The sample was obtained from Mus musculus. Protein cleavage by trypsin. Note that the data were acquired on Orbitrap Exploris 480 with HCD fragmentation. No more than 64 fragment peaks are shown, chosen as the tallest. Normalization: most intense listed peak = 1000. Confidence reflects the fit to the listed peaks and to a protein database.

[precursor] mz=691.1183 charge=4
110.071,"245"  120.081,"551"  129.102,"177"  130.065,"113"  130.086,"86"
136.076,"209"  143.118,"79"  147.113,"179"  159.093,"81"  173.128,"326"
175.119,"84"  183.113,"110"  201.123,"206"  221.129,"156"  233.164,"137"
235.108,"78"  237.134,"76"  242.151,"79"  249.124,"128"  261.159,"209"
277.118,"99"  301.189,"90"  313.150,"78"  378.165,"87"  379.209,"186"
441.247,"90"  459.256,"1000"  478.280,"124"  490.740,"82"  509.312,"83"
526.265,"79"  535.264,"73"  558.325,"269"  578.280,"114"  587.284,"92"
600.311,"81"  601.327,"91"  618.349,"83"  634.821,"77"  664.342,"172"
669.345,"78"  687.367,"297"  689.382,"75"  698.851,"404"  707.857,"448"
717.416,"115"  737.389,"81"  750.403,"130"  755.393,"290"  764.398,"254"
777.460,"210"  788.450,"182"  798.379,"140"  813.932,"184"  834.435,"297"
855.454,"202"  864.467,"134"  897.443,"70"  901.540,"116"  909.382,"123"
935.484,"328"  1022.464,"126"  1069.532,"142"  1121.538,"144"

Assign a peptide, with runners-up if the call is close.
{"LQHVSTAPHLDQSIVTVTFEVPGSAK": "secure"}

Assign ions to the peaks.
[(110.07, "H immonium"), (120.08, "F immonium"), (129.10, "y1-H2O"), (130.09, "y1-NH3"), (147.11, "y1"), (201.12, "y2-NH3"), (221.13, "y5-H2O(2+)"), (237.13, "internal HV"), (242.15, "b2"), (249.12, "internal TF"), (277.12, "internal FE"), (313.15, "internal PGSA"), (378.17, "internal TFE"), (379.21, "b3"), (441.25, "y5-H2O"), (459.26, "y5"), (478.28, "b4"), (558.33, "y6"), (600.31, "b11(2+)"), (664.34, "b12(2+)"), (687.37, "y7"), (698.85, "b13-H2O(2+)"), (707.86, "b13(2+)"), (737.39, "b7"), (755.39, "b14-H2O(2+)"), (764.40, "b14(2+)"), (813.93, "b15(2+)"), (855.45, "b16-H2O(2+)"), (935.48, "y9")]

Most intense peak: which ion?
The ion y5 accounts for m/z 459.256: the last 5 residues (PGSAK), charge 1+.